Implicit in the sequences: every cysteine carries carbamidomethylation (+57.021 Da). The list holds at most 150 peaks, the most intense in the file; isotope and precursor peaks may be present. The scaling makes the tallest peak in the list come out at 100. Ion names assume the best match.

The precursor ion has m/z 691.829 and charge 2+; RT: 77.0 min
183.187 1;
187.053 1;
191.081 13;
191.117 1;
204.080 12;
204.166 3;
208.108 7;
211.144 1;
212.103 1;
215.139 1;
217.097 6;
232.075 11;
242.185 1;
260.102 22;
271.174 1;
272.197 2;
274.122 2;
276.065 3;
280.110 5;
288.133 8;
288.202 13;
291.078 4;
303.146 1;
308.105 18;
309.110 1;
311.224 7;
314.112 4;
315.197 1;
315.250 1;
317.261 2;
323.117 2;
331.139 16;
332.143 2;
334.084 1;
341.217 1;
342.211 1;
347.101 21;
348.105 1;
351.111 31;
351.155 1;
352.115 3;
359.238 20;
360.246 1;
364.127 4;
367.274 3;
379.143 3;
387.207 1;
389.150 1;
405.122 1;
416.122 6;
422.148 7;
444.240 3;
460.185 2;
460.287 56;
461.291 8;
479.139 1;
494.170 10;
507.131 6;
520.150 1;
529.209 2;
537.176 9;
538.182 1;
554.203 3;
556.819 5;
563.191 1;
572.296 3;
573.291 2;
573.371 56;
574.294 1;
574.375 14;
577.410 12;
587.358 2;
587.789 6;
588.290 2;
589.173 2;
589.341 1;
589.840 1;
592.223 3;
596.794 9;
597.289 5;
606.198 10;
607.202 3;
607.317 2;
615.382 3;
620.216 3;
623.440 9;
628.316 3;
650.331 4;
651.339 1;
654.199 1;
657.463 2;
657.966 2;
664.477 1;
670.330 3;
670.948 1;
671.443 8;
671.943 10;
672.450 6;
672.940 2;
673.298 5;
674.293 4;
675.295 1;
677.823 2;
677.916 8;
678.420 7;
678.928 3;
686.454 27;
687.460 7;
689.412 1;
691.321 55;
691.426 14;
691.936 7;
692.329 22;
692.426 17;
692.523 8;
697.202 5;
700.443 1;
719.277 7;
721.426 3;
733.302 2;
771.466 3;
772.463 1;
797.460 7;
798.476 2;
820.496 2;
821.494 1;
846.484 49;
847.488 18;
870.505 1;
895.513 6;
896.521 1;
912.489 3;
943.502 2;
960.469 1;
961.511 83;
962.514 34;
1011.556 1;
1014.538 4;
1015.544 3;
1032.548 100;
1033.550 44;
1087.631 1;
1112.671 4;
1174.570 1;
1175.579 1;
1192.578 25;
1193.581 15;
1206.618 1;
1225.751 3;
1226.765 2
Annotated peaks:
191.081 b1
204.080 internal CA-CO
215.139 internal IT
232.075 internal CA
271.174 y2-NH3
274.122 internal CI
276.065 internal DC
288.202 y2
323.117 a2
342.211 y3-NH3
347.101 internal CAD
348.105 internal CAD 13C
351.111 b2
352.115 b2 13C
359.238 y3
387.207 internal CII
389.150 internal DCI
422.148 b3
460.185 internal ADCI
460.287 y4
461.291 y4 13C
507.131 internal CADC
537.176 b4
538.182 b4 13C
573.371 y5
574.375 y5 13C
587.789 y10-H2O(2+)
588.290 y10-H2O(2+) 13C
596.794 y10(2+)
686.454 y6
687.460 y6 13C
697.202 b5
846.484 y7
847.488 y7 13C
943.502 y8-H2O
961.511 y8
962.514 y8 13C
1014.538 y9-H2O
1015.544 y9-H2O 13C
1032.548 y9
1033.550 y9 13C
1174.570 y10-H2O
1175.579 y10-H2O 13C
1192.578 y10
1193.581 y10 13C
Leading candidate: [Carbamyl]-FCADCIITALR
Match probability: 0.99
Close rivals: none close
Mods: carbamylation on the N-terminus
Elemental formula: C58H95N17O18S2
Theoretical neutral mass: 1381.6482 Da
Explained intensity: 60%
Bond coverage: 9 of 10
Protein: E3 ubiquitin-protein ligase RING2 (RNF2, Q99496)
Taxon: Homo sapiens
Neutral mass: 1381.643 Da
Order not fixed by the main ion series: L10-R11

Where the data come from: The material is from Homo sapiens. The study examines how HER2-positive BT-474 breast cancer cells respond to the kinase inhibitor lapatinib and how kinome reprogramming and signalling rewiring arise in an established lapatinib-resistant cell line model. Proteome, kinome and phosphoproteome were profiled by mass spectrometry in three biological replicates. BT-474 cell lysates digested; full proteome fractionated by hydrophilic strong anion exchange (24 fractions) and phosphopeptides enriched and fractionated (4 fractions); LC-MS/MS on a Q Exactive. Recorded for this sample: strain: BT-474; material: cultured breast cancer cells; extract: full proteome, hydrophilic strong anion exchange fractionation; fraction: 6. The protein sample was treated with trypsin for digestion. For these spectra the fragmentation method was HCD.